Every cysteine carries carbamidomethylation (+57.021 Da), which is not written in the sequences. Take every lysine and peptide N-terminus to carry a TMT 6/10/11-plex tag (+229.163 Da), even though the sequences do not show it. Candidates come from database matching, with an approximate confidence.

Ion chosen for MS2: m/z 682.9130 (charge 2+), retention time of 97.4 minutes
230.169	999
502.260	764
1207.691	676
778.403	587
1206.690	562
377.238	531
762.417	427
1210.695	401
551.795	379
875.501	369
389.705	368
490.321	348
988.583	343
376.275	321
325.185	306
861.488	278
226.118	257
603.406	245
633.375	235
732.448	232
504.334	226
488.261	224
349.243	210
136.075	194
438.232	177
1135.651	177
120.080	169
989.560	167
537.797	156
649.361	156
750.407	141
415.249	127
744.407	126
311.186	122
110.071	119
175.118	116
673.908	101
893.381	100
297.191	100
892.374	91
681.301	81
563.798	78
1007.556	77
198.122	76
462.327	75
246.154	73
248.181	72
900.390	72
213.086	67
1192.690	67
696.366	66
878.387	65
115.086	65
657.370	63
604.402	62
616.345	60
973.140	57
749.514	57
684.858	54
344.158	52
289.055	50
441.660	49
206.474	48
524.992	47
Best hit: IFLEEQK [0.60]; alternatively FIELEQK [0.10]
Fragment annotation for the leading candidate: 230.169 is cleaved tag, 762.417 is y4, 875.501 is y5, 490.321 is b2, 376.275 is y1, 861.488 is b5, 603.406 is b3, 633.375 is y3, 732.448 is b4, 504.334 is y2, 120.080 is Imm-F, 744.407 is y4-H2O, 673.908 is prec-H2O++, 462.327 is a2, 616.345 is y3-NH3

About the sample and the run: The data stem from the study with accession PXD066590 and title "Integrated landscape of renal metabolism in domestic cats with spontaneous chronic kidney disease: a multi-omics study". Sample: Felis catus. Cleavage enzyme: trypsin. Acquired on Orbitrap Fusion Lumos.